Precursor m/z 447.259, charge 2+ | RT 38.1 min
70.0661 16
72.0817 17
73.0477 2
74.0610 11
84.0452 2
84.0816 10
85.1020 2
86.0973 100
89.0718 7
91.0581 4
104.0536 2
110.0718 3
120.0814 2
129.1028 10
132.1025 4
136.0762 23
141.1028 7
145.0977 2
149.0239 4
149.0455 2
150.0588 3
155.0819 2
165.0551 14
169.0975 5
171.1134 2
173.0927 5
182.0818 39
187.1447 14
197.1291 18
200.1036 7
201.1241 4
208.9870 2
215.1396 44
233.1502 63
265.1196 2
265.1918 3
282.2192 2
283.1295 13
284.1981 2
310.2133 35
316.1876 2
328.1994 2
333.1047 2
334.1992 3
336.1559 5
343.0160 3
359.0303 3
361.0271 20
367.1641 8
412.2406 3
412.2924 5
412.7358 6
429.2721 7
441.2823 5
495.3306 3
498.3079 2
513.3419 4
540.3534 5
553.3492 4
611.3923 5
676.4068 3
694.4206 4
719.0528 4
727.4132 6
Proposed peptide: AQKIVATY
Confidence: 0.99
Modified residues: none; Protein's organism: Homo sapiens; Observed mass: 892.503 Da
Peak identities:
182.0818 → y1
283.1295 → y2
694.4206 → y6
200.1036 → b2
328.1994 → b3
441.2823 → b4
540.3534 → b5
611.3923 → b6
265.1196 → y2-H2O
336.1559 → y3-H2O
676.4068 → y6-H2O
284.1981 → internal IVA
412.2924 → internal KIVA
72.0817 → imm. V
74.0610 → imm. T
84.0452 → imm. Q-NH3
84.0816 → imm. K-NH3
86.0973 → imm. L/I
136.0762 → imm. Y

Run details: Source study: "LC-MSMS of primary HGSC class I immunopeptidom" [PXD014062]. This one is from Homo sapiens. Survey of the MHC class I immunopeptidome of primary high-grade serous ovarian cancer tumors to find tumor-specific antigens, including those from non-exonic and aberrantly expressed sequences. Each tumor was analysed separately, with some tumors injected twice; there are no treatment or control groups. The sample: material: ovarian tumor tissue; clinical group: high-grade serous ovarian carcinoma; extract: MHC class I immunoprecipitated peptides (W6/32). Measurement was carried out with no protease digestion. Instrument = Q Exactive HF.